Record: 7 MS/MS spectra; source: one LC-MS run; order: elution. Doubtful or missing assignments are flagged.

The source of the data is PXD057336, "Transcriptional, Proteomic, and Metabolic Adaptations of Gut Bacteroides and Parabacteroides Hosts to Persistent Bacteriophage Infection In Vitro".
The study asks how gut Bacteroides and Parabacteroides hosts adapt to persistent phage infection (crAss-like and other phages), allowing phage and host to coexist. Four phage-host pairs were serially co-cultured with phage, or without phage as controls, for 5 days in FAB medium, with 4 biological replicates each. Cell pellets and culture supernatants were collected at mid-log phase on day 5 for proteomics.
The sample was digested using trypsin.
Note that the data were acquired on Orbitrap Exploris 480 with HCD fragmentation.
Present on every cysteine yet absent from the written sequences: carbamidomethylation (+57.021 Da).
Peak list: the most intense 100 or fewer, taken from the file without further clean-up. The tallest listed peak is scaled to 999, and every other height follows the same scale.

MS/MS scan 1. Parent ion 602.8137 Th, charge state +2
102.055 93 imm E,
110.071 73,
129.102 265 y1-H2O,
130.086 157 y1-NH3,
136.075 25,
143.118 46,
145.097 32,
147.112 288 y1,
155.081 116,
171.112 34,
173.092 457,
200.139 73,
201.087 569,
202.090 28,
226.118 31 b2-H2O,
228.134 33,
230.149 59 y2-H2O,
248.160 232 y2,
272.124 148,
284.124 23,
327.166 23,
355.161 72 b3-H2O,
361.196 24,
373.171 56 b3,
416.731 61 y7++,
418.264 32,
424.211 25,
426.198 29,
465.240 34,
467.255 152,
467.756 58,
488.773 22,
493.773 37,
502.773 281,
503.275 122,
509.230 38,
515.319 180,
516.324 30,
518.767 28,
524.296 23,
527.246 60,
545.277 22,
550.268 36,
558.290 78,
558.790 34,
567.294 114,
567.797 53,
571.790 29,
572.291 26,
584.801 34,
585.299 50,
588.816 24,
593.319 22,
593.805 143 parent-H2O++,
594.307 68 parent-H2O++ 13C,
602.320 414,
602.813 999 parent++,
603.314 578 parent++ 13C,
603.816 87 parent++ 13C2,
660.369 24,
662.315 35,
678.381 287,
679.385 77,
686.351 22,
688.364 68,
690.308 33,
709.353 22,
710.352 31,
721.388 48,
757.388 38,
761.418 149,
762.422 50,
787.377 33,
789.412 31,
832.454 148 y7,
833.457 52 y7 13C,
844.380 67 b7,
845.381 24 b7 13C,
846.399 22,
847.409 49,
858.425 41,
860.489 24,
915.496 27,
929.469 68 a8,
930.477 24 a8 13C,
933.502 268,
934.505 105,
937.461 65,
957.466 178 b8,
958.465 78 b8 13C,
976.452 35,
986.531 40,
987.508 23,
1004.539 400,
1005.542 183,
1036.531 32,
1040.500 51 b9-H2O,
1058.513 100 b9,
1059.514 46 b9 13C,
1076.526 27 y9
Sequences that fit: {"KDEGIDWITK": "toss-up, 45%", "KDGEIDWITK": "long shot, 30%"}
The order of two neighbouring residues is in doubt.

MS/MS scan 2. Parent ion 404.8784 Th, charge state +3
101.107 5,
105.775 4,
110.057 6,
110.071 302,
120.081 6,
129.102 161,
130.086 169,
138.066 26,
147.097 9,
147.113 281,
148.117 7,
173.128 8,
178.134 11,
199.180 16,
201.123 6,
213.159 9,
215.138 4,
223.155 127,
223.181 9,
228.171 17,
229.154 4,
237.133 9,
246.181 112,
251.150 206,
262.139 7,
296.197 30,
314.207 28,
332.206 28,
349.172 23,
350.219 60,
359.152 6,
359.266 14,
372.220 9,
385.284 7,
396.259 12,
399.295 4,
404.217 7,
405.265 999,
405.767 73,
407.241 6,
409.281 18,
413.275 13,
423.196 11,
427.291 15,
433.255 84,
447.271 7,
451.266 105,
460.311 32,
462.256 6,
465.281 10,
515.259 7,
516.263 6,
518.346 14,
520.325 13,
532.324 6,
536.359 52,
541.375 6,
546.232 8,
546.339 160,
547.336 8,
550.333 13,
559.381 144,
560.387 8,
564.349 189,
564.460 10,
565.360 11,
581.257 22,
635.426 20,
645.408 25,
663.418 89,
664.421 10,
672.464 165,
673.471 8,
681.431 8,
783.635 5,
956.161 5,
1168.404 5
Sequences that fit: not identified
Several fragments fit a peptide of similar m/z: HLVTIVK/2 at m/z 405.27, with y1 at 147.113, y2 at 246.181, b2 at 251.150, b3 at 350.219, y3 at 359.266, b4 at 451.266, y4 at 460.311, y5 at 559.381, b5 at 564.349, b6 at 663.418, y6 at 672.464

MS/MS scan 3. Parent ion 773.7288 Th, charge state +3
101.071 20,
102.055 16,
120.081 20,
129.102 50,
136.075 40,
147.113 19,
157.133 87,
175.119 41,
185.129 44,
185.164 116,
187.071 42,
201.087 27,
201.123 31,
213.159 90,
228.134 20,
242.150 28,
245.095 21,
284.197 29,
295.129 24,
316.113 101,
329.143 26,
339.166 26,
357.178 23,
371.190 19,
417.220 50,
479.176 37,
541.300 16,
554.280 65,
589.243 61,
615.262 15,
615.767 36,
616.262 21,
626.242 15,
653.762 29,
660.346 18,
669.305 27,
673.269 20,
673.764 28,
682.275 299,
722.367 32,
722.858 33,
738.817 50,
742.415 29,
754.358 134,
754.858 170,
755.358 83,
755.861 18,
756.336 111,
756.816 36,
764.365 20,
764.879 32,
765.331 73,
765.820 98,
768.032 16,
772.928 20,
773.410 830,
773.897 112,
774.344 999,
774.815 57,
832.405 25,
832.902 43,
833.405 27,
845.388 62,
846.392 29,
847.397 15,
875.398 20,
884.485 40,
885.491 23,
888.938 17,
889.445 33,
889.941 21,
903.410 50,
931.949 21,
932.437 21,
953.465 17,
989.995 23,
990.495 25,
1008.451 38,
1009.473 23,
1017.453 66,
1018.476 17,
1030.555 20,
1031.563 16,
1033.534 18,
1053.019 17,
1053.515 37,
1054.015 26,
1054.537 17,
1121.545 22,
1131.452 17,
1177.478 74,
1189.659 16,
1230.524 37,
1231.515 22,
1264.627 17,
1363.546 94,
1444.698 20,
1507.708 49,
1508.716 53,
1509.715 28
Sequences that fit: no reliable match

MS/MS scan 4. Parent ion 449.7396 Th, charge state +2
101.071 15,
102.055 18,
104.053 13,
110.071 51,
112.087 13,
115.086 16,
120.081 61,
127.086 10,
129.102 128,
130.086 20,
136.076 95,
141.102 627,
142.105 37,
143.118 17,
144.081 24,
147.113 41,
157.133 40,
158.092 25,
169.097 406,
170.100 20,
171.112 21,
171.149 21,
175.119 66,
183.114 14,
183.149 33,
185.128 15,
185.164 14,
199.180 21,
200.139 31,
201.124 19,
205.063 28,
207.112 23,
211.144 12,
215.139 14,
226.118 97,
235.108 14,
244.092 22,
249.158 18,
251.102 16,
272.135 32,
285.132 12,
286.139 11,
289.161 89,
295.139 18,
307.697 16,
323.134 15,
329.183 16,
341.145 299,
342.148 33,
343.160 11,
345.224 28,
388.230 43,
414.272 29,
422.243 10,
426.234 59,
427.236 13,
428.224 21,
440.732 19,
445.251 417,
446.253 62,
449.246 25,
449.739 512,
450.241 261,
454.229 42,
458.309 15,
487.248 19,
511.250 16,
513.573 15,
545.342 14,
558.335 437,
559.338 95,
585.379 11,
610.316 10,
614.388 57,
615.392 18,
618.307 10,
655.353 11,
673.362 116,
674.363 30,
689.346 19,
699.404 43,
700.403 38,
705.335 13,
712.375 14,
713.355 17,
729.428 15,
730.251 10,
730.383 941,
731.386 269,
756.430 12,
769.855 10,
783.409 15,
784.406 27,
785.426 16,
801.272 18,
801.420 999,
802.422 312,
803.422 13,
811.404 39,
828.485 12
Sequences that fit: unassigned

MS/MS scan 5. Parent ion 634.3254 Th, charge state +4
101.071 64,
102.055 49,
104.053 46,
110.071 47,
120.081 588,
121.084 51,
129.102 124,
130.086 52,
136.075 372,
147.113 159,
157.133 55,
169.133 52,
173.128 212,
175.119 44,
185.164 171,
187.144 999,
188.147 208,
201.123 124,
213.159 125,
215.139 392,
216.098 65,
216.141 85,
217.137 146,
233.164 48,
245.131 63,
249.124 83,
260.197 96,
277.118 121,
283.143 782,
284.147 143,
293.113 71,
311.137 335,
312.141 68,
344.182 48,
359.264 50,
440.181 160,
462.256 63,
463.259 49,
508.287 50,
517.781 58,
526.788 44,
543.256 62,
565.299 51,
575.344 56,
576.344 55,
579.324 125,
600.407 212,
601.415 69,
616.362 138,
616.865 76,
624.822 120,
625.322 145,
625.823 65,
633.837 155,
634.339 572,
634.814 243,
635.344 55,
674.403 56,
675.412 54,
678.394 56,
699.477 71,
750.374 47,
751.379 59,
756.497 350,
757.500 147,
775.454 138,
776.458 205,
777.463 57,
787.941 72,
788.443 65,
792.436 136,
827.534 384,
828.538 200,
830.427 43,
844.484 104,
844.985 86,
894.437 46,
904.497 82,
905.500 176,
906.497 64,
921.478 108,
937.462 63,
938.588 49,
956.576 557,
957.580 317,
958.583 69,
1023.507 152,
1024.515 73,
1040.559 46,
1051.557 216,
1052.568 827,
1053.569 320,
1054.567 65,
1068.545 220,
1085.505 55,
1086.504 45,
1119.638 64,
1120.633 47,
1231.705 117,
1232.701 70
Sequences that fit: not identified
Several fragments fit a peptide of similar m/z: FYEAGVGAIVLK/2 at m/z 633.86, with y1 at 147.113, y2 at 260.197, b2 at 311.137, y3 at 359.264, b3 at 440.181, y6 at 600.407, y7 at 699.477, y8 at 756.497, y9 at 827.534, y10 at 956.576, y11 at 1119.638

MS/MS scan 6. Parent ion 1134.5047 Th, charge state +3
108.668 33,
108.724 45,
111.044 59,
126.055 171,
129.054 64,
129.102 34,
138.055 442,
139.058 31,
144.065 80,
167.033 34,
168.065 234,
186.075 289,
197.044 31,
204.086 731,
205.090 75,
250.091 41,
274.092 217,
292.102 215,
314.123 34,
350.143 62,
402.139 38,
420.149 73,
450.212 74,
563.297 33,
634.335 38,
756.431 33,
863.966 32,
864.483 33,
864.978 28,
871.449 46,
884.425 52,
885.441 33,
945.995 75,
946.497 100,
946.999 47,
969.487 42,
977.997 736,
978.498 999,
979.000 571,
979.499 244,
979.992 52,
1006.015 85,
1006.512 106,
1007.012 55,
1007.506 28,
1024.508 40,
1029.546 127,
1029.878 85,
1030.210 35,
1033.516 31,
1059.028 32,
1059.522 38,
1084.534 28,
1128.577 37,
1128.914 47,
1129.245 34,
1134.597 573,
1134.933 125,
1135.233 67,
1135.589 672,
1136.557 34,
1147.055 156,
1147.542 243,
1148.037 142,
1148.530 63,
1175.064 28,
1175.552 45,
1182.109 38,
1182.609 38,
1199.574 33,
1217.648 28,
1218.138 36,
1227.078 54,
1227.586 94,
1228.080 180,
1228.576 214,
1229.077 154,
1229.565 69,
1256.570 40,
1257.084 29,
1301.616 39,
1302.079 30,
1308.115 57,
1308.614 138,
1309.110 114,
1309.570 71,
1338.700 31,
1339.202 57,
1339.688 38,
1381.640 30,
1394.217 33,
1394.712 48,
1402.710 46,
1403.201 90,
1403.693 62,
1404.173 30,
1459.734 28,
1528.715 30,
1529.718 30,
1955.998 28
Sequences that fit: no peptide assigned

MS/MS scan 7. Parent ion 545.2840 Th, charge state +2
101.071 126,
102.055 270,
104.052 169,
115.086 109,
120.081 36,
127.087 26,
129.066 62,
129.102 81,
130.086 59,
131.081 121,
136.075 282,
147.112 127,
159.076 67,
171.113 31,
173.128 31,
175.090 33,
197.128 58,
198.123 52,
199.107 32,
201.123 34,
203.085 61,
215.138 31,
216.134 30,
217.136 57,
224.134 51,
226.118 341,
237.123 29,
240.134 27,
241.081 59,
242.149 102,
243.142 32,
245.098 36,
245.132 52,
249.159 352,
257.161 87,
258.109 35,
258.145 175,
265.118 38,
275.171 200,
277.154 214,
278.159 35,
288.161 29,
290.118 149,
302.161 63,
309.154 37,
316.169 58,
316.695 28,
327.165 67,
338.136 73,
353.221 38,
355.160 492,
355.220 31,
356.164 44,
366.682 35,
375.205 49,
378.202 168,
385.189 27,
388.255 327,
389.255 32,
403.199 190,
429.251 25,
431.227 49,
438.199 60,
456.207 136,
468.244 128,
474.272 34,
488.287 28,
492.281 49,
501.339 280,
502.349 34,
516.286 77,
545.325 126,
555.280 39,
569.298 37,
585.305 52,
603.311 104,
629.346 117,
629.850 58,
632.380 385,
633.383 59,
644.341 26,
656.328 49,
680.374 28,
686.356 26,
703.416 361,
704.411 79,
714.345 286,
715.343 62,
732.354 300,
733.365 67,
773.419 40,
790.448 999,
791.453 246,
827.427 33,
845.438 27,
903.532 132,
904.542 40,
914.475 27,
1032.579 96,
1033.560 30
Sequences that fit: none found
Several fragments fit a peptide of similar m/z: LYTPQEISAMILQK/3 at m/z 545.63, with y1 at 147.112, y2 at 275.171, b2 at 277.154, b3 at 378.202, y3 at 388.255, y4 at 501.339, b5 at 603.311, y5 at 632.380, y6 at 703.416, b6 at 732.354, y7 at 790.448, b7 at 845.438, y8 at 903.532, y9 at 1032.579